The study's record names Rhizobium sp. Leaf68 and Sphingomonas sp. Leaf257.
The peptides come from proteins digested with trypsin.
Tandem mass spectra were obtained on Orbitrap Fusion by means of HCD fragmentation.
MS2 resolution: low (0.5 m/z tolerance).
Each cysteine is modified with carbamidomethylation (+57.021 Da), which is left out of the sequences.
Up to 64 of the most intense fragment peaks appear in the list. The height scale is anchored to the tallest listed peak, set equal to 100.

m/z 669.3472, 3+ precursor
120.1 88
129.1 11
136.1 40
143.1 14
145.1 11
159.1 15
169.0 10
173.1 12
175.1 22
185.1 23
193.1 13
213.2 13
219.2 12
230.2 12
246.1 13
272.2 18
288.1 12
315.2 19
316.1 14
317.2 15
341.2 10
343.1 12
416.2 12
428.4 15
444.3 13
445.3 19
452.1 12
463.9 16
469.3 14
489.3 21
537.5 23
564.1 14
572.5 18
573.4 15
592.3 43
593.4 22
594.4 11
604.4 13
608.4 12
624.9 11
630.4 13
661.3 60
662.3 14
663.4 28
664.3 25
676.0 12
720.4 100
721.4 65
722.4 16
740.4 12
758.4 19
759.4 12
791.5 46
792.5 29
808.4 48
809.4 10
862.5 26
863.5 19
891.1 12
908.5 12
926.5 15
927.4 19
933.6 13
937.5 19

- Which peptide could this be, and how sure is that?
  TAGLTWQPAFAAAGAFQAAR 99%

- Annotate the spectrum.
  720.4 (y7) | 120.1 (immonium F) | 791.5 (y8) | 592.3 (y5) | 792.5 (y8 isotope) | 663.4 (y6) | 862.5 (y9) | 537.5 (b10^2) | 175.1 (y1) | 758.4 (b7) | 315.2 (a4) | 445.3 (y4) | 863.5 (y9 isotope) | 317.2 (y3) | 926.5 (b9) | 159.1 (immonium W) | 246.1 (y2) | 630.4 (b6) | 444.3 (b5) | 933.6 (y10) | 230.2 (b3) | 343.1 (b4) | 740.4 (b7-H2O) | 173.1 (b2) | 608.4 (b12^2) | 908.5 (b9-H2O or y18-H2O^2) | 416.2 (a5) | 145.1 (a2) | 624.9 (y13^2)

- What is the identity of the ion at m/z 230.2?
  m/z 230.2, ion b3, the first 3 residues (TAG), charge 1+.

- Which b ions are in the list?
  b2, b3, b4, b5, b6, b7, b9, b10 and b12.

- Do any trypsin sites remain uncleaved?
  No.

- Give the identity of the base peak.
  The peak at m/z 720.4 is y7: the last 7 residues (GAFQAAR), charge 1+.